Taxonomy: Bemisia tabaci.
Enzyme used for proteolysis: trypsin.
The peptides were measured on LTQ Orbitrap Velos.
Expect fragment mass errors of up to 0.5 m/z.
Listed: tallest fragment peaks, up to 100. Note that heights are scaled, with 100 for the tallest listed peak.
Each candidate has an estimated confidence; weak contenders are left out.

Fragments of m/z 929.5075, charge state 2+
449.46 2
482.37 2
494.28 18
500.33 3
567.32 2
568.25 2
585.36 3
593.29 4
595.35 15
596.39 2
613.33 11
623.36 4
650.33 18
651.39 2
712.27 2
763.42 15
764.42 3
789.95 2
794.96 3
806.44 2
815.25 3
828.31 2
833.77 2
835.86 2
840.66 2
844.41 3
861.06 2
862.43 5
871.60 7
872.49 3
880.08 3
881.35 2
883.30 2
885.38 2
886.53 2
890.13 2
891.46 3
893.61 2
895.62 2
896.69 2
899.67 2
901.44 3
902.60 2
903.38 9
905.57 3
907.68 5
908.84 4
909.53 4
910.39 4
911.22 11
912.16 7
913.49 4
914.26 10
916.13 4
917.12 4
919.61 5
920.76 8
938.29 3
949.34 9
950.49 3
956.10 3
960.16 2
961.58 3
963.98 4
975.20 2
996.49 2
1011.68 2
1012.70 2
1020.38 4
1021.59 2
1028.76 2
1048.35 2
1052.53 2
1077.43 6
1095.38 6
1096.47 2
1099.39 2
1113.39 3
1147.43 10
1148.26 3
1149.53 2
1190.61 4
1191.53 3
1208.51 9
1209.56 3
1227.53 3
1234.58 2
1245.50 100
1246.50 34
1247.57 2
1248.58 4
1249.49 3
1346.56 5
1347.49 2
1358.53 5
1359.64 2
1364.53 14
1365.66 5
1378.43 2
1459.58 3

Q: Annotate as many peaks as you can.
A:
y4	494.28
y5	593.29
b6-H2O	595.35
b6-H2O 13C	596.39
b6	613.33
y6	650.33
y6 13C	651.39
y7	763.42
y7 13C	764.42
y8	862.43
y9	949.34
y9 13C	950.49
b10	996.49
y10	1020.38
b11-H2O	1077.43
b11	1095.38
b11 13C	1096.47
b12-H2O	1190.61
b12	1208.51
b12 13C	1209.56
y12-H2O	1227.53
y12	1245.50
y12 13C	1246.50
b13-NH3	1248.58
b13-NH3 13C	1249.49
b14-H2O	1346.56
y13	1358.53
y13 13C	1359.64
b14	1364.53
b14 13C	1365.66
y14	1459.58

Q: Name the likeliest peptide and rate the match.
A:
* GIVETLPQASVIGVGFDR [99%]